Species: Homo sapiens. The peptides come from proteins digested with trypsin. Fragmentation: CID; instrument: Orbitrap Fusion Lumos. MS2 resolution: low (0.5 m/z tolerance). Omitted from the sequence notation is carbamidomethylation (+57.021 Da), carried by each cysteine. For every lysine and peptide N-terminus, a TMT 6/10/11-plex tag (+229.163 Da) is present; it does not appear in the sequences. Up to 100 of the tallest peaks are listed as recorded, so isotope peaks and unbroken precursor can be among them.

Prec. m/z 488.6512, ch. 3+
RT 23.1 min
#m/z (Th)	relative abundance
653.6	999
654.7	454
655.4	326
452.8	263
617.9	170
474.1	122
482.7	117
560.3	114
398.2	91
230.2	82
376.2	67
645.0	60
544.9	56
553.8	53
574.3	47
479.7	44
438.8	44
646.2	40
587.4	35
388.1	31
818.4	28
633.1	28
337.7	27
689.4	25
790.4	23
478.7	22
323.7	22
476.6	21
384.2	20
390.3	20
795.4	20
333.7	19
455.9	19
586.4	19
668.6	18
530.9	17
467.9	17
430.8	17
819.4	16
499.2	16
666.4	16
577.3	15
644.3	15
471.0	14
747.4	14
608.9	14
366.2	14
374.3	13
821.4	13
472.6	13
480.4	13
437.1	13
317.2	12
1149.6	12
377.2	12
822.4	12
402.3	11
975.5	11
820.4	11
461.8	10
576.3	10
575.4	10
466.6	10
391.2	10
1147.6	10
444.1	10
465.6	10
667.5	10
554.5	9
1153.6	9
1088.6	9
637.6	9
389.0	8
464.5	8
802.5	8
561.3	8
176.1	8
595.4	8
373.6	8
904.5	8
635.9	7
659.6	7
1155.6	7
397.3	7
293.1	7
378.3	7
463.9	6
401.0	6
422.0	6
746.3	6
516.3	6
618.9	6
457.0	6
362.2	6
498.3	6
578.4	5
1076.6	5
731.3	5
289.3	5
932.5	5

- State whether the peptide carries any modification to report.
  No, none to report.

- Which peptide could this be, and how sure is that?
  SKTEALK (confidence 0.99)

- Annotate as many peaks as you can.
  y(1) at 376.2; y(3) at 560.3; y(4) at 689.4; y(5) at 790.4; y(6)++ at 574.3; b(2)++ at 337.7; b(3)++ at 388.1; b(4)++ at 452.8; b(6)++ at 544.9; prec-H2O+++ at 482.7; y(1) isotope at 377.2; y(3) isotope at 561.3